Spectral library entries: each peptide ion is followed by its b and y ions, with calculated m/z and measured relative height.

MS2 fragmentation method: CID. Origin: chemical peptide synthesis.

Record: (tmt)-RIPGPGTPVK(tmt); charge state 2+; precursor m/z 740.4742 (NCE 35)
375.745 2 b5++
376.276 43 y1
386.271 46 b1
414.263 1 y6++
442.774 1 y7++
454.779 12 b7++
475.344 4 y2
491.300 3 y8++
499.355 18 b2
503.306 3 b8++
547.842 3 y9++
552.840 8 b9++
572.397 55 y3
596.408 3 b3
653.430 28 b4
673.445 12 y4
730.466 7 y5
750.482 3 b5
807.504 4 b6
827.519 18 y6
884.540 8 y7
908.552 20 b7
981.593 100 y8
1005.604 2 b8
1094.677 24 y9
1104.673 24 b9

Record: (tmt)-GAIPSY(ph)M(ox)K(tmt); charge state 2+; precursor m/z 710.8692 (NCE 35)
287.192 8 b1
358.229 42 b2
376.276 14 y1
427.190 1 y4++
471.313 100 b3
475.716 3 y5++
523.311 3 y2
532.258 4 y6++
568.366 8 b4
655.398 4 b5
766.341 3 y3
853.373 6 y4
898.427 2 b6
950.426 89 y5
1045.463 10 b7
1063.510 16 y6
1134.547 4 y7

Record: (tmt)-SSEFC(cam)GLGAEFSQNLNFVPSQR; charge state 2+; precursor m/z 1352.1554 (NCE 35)
404.234 4 b2
487.262 100 y4
533.277 34 b3
586.331 30 y5
645.333 1 y11++
680.345 27 b4
733.399 24 y6
783.389 1 y13++
840.376 33 b5
847.442 36 y7
897.397 46 b6
903.960 1 y16++
960.526 21 y8
1010.481 67 b7
1012.486 11 y18++
1067.503 41 b8
1074.569 33 y9
1086.021 3 y19++
1138.540 39 b9
1150.542 1 y20++
1202.628 16 y10
1267.583 68 b10
1289.660 49 y11
1414.651 30 b11
1436.728 54 y12
1501.683 12 b12
1565.771 26 y13
1629.742 14 b13
1636.808 19 y14
1693.829 60 y15
1743.785 16 b14
1806.913 9 y16
1856.869 16 b15
1863.935 24 y17
1970.911 13 b16

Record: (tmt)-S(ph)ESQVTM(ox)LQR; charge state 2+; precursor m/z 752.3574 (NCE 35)
303.178 20 y2
382.210 3 y6++
397.169 49 b1
416.262 21 y3
446.239 7 y7++
489.755 6 y8++
526.211 29 b2
554.277 6 y9++
563.297 25 y4
613.243 24 b3
664.345 100 y5
741.302 30 b4
763.413 28 y6
840.370 64 b5
891.472 45 y7
941.418 8 b6
978.504 85 y8
1088.453 11 b7
1107.546 46 y9
1201.537 24 b8
1329.596 24 b9

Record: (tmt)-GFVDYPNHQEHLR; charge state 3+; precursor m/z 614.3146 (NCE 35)
410.215 4 y6++
425.262 2 y3
434.260 1 b2
467.236 4 y7++
515.763 9 y8++
533.328 2 b3
554.305 4 y4
580.290 4 b8++
597.294 100 y9++
644.320 2 b9++
648.355 56 b4
682.363 5 y5
704.342 18 y11++
708.841 2 b10++
777.370 3 b11++
811.419 6 b5
819.422 3 y6
833.912 6 b12++
933.465 2 y7
1022.514 2 b7

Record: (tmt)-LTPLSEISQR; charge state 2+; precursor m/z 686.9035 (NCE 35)
303.178 2 y2
316.672 1 y5++
343.254 39 b1
390.210 3 y3
416.730 6 y7++
444.302 43 b2
503.294 43 y4
632.336 4 y5
654.439 17 b4
719.368 7 y6
741.471 10 b5
832.452 4 y7
870.513 53 b6
929.505 100 y8
983.597 25 b7
1030.553 70 y9
1070.630 8 b8
1198.688 11 b9